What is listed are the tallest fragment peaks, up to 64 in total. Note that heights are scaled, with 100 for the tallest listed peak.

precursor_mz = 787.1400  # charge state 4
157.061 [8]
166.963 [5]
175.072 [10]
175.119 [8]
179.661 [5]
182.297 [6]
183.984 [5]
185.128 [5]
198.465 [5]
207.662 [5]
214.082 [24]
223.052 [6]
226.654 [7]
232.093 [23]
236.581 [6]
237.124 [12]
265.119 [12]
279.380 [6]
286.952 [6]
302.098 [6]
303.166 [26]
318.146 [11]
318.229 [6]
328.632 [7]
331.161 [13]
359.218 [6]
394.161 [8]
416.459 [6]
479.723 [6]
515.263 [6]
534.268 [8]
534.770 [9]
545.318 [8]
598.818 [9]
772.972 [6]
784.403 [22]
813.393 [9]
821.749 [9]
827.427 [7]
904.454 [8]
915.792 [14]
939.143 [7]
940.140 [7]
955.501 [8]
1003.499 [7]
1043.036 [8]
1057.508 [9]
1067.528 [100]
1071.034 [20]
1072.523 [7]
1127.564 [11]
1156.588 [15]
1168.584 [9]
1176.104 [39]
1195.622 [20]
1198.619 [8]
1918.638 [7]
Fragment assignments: y1 at 175.12 | y4 at 545.32 | y8 at 1067.53 | y8(2+) at 534.27 | y9 at 1195.62 | y15(2+) at 955.50 | y17(2+) at 1071.03 | y19(2+) at 1176.10 | y19(3+) at 784.40 | y20(3+) at 827.43 | y23(3+) at 939.14 | b2 at 175.07 | b3 at 232.09 | b4 at 331.16 | b2-H2O at 157.06 | b3-H2O at 214.08 | a4 at 303.17 | int TY-CO at 237.12 | int TY at 265.12 | int TYE at 394.16 | y8(2+)+i at 534.77
Rank 1: SSGVATYEPLGC[Propionamide]KENPFVKPFYDQNKR
Probability correct: 40%
Also possible: another sequence or form (60%)
Observed mass: 3144.531 Da

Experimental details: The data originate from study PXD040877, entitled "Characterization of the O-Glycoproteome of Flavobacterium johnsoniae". Sampled organism(s): Flavobacterium johnsoniae UW101. The sample: strain: UW101; extract: SDS-PAGE gel bands, trypsin digest. Proteolysis: trypsin. The peptides were measured on Orbitrap Fusion Lumos.